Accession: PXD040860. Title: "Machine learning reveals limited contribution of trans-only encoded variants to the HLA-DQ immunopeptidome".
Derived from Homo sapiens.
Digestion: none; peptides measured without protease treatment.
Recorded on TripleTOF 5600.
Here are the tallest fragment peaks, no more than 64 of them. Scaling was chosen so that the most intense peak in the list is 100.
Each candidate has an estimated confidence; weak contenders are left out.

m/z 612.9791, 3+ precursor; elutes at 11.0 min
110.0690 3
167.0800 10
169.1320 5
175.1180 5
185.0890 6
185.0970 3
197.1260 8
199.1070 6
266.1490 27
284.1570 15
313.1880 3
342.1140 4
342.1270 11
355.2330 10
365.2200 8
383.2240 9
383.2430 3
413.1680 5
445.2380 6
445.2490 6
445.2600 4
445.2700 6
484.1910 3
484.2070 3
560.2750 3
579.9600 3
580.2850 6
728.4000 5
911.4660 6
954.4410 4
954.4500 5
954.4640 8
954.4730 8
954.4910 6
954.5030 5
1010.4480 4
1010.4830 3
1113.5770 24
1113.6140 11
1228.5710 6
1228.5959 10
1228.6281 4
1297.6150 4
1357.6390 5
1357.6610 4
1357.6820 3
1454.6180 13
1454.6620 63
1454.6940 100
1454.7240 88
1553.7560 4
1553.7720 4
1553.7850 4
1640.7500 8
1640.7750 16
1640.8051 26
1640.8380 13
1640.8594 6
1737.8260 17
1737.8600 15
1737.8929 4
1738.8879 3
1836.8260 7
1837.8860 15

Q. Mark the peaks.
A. y15 (1454.6940), b3-H2O (266.1490), y17 (1640.8051), y12 (1113.5770), b3 (284.1570), y18 (1737.8600), internal PED (342.1270), a4 (355.2330), y13 (1228.5959), b4 (383.2240), b2 (197.1260), b4-H2O (365.2200), y10-NH3 (954.4730), y5 (445.2490), y18^3+i (580.2850), y14 (1357.6390), y1 (175.1180), a2 (169.1320), internal PEDA (413.1680), y16 (1553.7720), y18^3 (579.9600), y18+i (1738.8879), y6 (560.2750), internal PEDAA (484.2070)

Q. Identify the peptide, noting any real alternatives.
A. VPSVPEDAAPASRDGGGVR
Posterior probability: 99%